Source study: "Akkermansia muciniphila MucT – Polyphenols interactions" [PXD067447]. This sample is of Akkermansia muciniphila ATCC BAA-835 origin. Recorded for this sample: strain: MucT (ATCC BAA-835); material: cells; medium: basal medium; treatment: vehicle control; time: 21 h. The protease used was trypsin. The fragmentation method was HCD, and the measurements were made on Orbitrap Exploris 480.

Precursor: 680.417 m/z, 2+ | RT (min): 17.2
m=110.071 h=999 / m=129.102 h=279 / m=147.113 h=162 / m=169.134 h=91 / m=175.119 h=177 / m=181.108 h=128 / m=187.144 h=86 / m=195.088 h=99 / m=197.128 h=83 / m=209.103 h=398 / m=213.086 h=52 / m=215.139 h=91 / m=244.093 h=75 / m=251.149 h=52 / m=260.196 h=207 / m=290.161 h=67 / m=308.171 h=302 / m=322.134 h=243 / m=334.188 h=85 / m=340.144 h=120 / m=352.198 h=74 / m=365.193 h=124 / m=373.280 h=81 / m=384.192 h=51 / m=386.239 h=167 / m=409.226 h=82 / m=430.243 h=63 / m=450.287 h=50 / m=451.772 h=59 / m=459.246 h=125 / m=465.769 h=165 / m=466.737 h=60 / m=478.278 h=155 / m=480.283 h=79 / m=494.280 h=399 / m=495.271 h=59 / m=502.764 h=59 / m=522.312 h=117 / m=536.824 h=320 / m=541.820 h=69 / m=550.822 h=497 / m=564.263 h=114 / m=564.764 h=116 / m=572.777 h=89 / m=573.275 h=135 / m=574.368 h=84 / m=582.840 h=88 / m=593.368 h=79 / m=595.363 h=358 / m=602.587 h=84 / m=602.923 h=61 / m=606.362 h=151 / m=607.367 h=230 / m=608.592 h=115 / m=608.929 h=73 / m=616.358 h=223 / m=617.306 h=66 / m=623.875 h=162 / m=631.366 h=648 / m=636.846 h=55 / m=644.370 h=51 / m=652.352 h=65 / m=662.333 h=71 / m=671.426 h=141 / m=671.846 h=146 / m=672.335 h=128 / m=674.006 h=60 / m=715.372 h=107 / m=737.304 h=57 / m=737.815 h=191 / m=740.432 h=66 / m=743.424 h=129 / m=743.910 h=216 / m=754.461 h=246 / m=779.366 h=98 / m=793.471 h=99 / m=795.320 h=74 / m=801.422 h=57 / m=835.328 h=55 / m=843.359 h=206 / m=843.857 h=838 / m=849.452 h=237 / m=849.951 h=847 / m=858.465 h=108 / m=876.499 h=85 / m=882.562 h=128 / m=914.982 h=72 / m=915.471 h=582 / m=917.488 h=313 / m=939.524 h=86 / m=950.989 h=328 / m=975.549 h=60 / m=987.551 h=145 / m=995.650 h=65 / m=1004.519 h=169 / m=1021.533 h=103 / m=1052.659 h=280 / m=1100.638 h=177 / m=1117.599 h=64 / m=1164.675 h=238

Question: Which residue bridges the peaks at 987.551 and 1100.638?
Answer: The two peaks differ by 113.087; this matches leucine or isoleucine (L/I), residue mass 113.084.

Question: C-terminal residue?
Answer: Residue: lysine (K).

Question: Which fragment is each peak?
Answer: y1 +K at 147.113, y2 +I at 260.196, y3 +I at 373.280, y6 +PFH at 754.461, y7 +K at 882.562, y8 +L at 995.650, y9 +G at 1052.659, y10 2+ +H at 595.363, y11 2+ +G at 623.875, b3 +IGH at 308.171, b4 +G at 365.193, b5 +L at 478.278, b9 at 987.551, b9 2+ at 494.280, b10 +I at 1100.638, b10 2+ at 550.822, b11 2+ +I at 607.367, y1-H2O at 129.102, b3-H2O at 290.161, b10-H2O 2+ at 541.820, internal PFHI at 495.271, immonium H at 110.071

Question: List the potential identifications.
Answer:
1) IGHGLKPFHIIK (0.99)

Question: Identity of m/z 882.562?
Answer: m/z 882.562 represents y7, namely the last 7 residues (KPFHIIK), charge 1+.